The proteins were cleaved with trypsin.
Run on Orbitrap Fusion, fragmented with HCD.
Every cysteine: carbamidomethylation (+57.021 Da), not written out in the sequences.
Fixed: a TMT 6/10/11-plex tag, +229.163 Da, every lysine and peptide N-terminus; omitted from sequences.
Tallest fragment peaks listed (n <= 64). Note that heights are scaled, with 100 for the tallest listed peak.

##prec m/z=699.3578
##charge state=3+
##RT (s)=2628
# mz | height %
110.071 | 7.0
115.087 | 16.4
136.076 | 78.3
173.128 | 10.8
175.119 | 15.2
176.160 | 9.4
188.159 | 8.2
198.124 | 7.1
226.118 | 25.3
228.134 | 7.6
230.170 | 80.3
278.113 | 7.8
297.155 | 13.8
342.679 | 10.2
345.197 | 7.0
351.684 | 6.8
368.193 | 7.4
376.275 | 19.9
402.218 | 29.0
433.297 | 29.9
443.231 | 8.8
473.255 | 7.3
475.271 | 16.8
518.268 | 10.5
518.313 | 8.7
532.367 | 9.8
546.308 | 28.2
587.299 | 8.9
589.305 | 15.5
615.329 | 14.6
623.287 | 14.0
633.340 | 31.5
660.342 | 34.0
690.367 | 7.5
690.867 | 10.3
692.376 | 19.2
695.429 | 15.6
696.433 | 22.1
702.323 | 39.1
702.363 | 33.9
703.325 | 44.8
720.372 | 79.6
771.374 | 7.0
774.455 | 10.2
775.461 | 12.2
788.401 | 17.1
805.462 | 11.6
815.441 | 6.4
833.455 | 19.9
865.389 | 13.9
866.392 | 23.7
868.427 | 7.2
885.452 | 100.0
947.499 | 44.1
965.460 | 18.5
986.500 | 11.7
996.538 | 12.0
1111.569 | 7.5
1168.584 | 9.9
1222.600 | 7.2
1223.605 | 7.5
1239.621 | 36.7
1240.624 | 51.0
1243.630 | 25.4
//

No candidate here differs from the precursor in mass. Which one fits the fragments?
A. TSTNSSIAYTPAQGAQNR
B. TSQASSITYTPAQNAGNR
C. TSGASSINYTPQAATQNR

C. The b and y ions that match come to 3 for A, 3 for B and 14 for C.

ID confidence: confident, 99%
Peak labels: 175.12 = y1, 518.27 = y4, 589.31 = y5, 660.34 = y6, 788.40 = y7, 885.45 = y8, 443.23 = y8²⁺, 986.50 = y9, 475.27 = b3, 546.31 = b4, 633.34 = b5, 720.37 = b6, 833.46 = b7, 947.50 = b8, 771.37 = y7-NH3, 868.43 = y8-NH3, 615.33 = b5-H2O, 702.36 = b6-H2O, 815.44 = b7-H2O, 518.31 = a4, 692.38 = a6, 805.46 = a7, 198.12 = internal PQ-CO, 226.12 = internal PQ, 228.13 = internal IN, 278.11 = internal NY, 297.16 = internal PQA, 368.19 = internal PQAA, 136.08 = immonium Y, 230.17 = intact tag